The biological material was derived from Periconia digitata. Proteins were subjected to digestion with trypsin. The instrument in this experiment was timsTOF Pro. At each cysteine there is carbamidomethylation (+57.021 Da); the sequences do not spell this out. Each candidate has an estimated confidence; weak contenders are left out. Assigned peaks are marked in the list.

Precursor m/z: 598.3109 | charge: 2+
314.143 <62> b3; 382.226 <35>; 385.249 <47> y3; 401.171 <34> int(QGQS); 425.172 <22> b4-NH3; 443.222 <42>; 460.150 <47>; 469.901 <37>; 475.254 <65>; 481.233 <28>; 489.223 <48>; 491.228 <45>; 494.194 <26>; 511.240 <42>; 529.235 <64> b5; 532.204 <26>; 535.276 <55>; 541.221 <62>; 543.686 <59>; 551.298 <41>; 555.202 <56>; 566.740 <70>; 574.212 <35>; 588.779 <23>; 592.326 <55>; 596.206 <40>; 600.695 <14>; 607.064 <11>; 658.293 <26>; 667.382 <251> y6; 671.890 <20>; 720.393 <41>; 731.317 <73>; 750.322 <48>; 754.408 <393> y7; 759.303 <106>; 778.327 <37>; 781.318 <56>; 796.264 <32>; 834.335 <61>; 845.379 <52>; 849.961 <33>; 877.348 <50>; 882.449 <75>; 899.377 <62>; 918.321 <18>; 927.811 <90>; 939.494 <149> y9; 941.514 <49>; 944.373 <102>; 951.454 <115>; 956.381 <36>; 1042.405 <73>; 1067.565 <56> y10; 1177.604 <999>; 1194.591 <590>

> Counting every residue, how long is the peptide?
Residues: 11.

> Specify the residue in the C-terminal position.
Arginine [R].

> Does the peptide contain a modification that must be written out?
Modifications to report: none.

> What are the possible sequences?
QQGQSPANPLR (prob. 99%)

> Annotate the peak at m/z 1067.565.
m/z 1067.565, ion y10, the last 10 residues (QGQSPANPLR), charge 1+.

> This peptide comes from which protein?
Uncharacterized protein (PDIGIT_LOCUS988, A0A9W4U219), residues 428 to 438.

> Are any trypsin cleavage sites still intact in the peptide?
There are none.